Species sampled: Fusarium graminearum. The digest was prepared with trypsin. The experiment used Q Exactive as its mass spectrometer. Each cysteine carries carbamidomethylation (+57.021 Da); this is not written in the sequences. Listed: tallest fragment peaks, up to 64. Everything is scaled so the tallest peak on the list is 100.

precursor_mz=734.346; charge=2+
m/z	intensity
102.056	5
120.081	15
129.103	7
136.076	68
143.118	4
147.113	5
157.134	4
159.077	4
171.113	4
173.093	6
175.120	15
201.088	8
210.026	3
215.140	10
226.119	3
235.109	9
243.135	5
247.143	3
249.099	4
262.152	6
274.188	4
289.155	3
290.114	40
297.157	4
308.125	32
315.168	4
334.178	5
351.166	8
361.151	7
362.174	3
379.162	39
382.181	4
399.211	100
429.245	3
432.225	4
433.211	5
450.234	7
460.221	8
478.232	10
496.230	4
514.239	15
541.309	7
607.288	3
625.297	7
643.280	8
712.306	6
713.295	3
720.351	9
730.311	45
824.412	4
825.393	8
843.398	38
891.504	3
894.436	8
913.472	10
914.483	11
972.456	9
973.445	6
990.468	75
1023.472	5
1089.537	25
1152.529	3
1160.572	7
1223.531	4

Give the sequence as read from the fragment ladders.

Charge 2+ and m/z 734.346 put the neutral mass of the precursor at 1466.677 Da.

We read the y series from the C-terminus, starting from water plus a proton (19.018):
y1 175.120: +156.102 = R
y2 262.152: +87.032 = S
y3 399.211: +137.059 = H
y4 514.239: +115.028 = a gap consistent with D
y5 643.280: +129.041 = E
y6 730.311: +87.031 = S
y7 843.398: +113.087 = L/I
y8 990.468: +147.070 = F
y9 1089.537: +99.069 = V
y10 1160.572: +71.035 = A
From the end of the y ladder to the whole peptide (MH+): 307.11 = a gap that fits C(+57.02) + F (order open)

Start at 1.007 (a proton) and follow the b series from the N-terminus:
b 308.125: +307.118 = a gap that fits C(+57.02) + F (order open)
b 379.162: +71.037 = A
b 478.232: +99.070 = V
b 625.297: +147.065 = F

Sequence with mass gaps: [307.118 Da]AVFLSE[115.028 Da]HSR. Any L could be I.

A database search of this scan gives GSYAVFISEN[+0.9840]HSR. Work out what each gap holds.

Gap 307.118 -> GSY (307.117)
Gap 115.028 -> N[+0.9840] (115.027)
The peptide's calculated mass is 1466.679 Da.

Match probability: 0.99
Fragment assignments: imm. E (102.056), imm. F (120.081), imm. Y (136.076), internal-AV-CO (143.118), internal-AV (171.113), y1 (175.120), internal-YA (235.109), internal-VF (247.143), y2 (262.152), b3-H2O (290.114), b3 (308.125), internal-YAV (334.178), a4 (351.166), b4-H2O (361.151), b4 (379.162), y3-NH3 (382.181), y3 (399.211), a5 (450.234), b5-H2O (460.221), b5 (478.232), y4-H2O (496.230), y4 (514.239), b6-H2O (607.288), b6 (625.297), y5 (643.280), y6-H2O (712.306), y6 (730.311), y7-H2O (825.393), y7 (843.398), y8-H2O (972.456), y8-NH3 (973.445), y8 (990.468), y9 (1089.537), y10 (1160.572)